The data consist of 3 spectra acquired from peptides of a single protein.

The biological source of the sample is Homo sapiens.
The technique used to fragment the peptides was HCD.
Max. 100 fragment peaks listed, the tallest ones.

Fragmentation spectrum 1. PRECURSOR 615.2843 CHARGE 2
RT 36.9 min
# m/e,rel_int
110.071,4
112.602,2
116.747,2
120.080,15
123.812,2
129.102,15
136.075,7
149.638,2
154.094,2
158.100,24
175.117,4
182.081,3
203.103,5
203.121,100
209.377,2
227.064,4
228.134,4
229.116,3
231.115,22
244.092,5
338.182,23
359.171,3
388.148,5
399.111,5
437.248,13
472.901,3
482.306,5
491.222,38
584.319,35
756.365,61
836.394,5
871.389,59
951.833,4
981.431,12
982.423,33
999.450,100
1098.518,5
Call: MVQDGDFVRY, probability 99%
Peak identities: 120.080 F immonium, 136.075 Y immonium, 182.081 y1, 203.121 a2, 228.134 internal VQ, 231.115 b2, 244.092 internal QD, 338.182 y2, 359.171 b3, 437.248 y3, 491.222 y8-H2O(2+), 584.319 y4, 756.365 y6, 871.389 y7, 981.431 y8-H2O, 982.423 y8-NH3, 999.450 y8, 1098.518 y9

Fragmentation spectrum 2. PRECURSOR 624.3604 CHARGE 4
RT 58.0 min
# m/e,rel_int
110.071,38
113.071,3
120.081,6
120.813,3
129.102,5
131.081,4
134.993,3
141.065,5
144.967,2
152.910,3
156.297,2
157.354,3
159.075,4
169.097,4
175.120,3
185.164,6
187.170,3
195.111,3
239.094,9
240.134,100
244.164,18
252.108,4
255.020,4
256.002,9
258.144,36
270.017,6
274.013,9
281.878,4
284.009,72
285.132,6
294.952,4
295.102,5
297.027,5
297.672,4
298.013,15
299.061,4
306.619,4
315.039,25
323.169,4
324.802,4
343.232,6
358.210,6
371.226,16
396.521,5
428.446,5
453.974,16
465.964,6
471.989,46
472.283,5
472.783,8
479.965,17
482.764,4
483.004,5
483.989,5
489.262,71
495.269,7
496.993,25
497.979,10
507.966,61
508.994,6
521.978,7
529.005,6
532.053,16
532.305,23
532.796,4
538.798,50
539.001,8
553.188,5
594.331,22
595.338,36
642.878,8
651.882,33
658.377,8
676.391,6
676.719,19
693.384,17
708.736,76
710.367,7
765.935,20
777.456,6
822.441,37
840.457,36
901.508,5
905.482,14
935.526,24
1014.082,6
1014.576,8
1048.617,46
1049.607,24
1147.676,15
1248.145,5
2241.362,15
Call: GTVIPPQASLVFHVLLIDVHNPK, probability 99%
Peak identities: 110.071 H immonium, 120.081 F immonium, 129.102 y1-H2O, 131.081 a2, 141.065 b2-H2O, 159.075 b2, 240.134 b3-H2O, 244.164 y2, 258.144 b3, 297.672 y5(2+), 323.169 internal PPQ, 343.232 a4, 358.210 y3, 371.226 b4, 495.269 y4, 594.331 y5, 642.878 y11(2+), 676.391 y18(3+), 693.384 b7, 708.736 y19(3+), 765.935 y13(2+), 822.441 y7, 901.508 y16(2+), 935.526 y8, 1014.082 y18(2+), 1014.576 y18(2+) M+1, 1048.617 y9, 1147.676 y10

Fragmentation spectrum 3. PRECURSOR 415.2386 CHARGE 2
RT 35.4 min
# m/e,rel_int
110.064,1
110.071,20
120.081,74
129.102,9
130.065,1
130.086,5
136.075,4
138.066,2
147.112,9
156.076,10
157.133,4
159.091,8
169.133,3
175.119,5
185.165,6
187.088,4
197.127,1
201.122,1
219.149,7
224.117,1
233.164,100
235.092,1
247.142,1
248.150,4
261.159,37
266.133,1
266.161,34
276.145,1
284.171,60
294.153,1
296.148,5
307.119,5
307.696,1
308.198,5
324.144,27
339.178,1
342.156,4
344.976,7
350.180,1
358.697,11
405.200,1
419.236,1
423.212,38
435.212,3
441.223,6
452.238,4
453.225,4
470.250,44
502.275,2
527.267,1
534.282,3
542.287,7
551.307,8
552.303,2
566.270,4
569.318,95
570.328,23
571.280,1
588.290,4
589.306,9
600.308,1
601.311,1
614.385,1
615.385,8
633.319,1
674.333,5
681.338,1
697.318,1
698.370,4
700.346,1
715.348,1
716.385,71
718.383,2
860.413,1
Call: LFVWHK, probability 99%
Peak identities: 110.071 H immonium, 120.081 F immonium, 129.102 y1-H2O, 130.086 y1-NH3, 147.112 y1, 159.091 W immonium, 219.149 internal FV-CO, 233.164 a2, 247.142 internal FV, 261.159 b2, 266.161 y2-H2O, 284.171 y2, 296.148 internal WH-CO, 324.144 internal WH, 350.180 y5-NH3(2+), 358.697 y5(2+), 423.212 internal VWH, 452.238 y3-H2O, 453.225 y3-NH3, 470.250 y3, 551.307 y4-H2O, 569.318 y4, 716.385 y5

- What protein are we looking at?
  Peptidyl-prolyl cis-trans isomerase FKBP10 (FKBP10, Q96AY3).

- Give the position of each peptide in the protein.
  MVQDGDFVRY (170-179), GTVIPPQASLVFHVLLIDVHNPK (243-265), LFVWHK (494-499).

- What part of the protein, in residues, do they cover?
  Residues covered: 39; residues in the protein: 582; coverage: 7%.